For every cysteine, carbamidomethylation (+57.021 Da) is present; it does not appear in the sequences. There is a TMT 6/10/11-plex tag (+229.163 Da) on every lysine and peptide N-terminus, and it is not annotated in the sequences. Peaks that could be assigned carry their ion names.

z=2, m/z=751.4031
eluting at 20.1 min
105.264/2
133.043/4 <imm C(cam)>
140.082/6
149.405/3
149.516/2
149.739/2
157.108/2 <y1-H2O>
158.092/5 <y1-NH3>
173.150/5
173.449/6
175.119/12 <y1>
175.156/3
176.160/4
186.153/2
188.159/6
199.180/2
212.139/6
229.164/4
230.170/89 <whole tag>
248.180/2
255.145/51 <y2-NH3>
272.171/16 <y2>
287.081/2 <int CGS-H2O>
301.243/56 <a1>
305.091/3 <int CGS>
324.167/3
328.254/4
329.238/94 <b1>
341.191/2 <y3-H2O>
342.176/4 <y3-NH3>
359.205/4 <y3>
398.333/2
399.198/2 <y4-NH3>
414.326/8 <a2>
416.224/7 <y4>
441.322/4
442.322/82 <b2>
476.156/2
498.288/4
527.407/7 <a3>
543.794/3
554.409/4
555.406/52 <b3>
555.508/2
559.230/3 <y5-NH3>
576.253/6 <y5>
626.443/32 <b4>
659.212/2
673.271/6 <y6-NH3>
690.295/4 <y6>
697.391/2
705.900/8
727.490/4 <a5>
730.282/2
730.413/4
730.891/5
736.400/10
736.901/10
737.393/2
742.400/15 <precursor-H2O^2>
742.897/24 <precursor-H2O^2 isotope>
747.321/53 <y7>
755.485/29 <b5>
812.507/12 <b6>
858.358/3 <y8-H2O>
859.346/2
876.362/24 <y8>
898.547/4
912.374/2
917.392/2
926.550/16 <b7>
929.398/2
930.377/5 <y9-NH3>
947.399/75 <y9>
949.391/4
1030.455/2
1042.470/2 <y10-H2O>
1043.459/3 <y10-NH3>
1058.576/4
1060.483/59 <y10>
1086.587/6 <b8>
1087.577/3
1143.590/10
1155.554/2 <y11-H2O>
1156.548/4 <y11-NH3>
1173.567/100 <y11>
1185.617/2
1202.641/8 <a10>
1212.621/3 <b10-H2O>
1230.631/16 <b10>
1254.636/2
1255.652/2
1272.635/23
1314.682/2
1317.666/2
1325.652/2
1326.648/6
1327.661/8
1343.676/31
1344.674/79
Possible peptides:
1. VLIAEGNCGSPR (99%)
Mods: only the fixed ones
Chemical formula: C60[13C]4H109N18[15N]O20S
Calculated monoisotopic mass: 1500.7922 Da
Intensity explained: 76%
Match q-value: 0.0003
Observed mass: 1500.792 Da

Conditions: Sample source (organism): Arabidopsis thaliana. Conditions of this sample: material: seedling. The protease used was trypsin. Instrument: Q Exactive, HCD.